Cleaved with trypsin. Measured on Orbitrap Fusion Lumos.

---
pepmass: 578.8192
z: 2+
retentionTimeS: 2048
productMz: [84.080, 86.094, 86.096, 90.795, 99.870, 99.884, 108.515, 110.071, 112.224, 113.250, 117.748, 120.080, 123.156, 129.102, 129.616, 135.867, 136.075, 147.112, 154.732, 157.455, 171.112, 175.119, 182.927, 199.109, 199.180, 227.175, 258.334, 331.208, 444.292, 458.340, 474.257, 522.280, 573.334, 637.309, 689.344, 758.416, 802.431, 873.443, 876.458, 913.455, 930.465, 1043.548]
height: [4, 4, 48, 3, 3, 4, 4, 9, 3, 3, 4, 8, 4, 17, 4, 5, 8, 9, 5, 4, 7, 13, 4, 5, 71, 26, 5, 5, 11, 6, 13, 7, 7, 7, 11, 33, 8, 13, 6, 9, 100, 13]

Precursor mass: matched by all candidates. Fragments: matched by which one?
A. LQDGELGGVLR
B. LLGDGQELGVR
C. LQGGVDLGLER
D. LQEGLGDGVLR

The answer is LLGDGQELGVR, option B. For the b and y ions, the match counts are 4 for A, 10 for B, 3 for C and 4 for D.

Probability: 0.99
Peak labels: 86.096 immonium L/I, 171.112 internal LG, 175.119 y1, 199.180 a2, 227.175 b2, 331.208 y3, 444.292 y4, 522.280 y10²⁺, 573.334 y5, 758.416 y7, 873.443 y8, 930.465 y9, 1043.548 y10